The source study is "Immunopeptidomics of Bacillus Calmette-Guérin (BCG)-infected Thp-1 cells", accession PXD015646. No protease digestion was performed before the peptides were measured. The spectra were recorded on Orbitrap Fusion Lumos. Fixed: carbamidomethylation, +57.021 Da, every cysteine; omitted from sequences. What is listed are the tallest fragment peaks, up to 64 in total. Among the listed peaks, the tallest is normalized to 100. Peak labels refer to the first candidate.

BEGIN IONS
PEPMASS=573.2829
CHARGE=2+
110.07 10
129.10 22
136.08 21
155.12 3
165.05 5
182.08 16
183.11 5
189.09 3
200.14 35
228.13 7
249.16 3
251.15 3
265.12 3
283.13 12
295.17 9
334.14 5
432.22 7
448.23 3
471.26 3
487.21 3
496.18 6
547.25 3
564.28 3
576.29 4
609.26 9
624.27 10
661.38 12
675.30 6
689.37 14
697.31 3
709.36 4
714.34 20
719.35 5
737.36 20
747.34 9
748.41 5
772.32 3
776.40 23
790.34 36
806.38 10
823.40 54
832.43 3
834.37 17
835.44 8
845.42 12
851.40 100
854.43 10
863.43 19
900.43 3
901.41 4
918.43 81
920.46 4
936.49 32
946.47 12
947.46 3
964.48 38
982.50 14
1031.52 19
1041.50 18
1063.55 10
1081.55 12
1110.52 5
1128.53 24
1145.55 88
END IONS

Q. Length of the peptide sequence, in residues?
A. Length: 9 residues.

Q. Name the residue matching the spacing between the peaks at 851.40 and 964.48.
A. Between the peaks lies a gap of 113.08, matching leucine or isoleucine (L/I), for which the residue mass is 113.08.

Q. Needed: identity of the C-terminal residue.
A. Tyrosine, Y.

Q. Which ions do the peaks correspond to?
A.
y1	182.08
y2	295.17
y3	432.22
y4	547.25
y5	675.30
y6	790.34
y7	918.43
y8	1031.52
b2	228.13
b4	471.26
b6	714.34
b7	851.40
b8	964.48
y6-H2O	772.32
y7-H2O	900.43
b6-NH3	697.31
b7-NH3	834.37
b8-H2O	946.47
b8-NH3	947.46
a2	200.14
a7	823.40
a8	936.49
parent-H2O(2+)	564.28
parent	1145.55
int. HL	251.15
int. KDQD	487.21
int. DQDH	496.18
imm H	110.07
imm Y	136.08

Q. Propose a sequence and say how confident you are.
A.
1. NLKDQDHLY | confident

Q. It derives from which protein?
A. F-box only protein 30 (FBXO30, Q8TB52, Homo sapiens), residues 232 to 240.

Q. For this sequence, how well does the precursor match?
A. The calculated value is m/z 573.2829, and the resulting error is 0.0 ppm.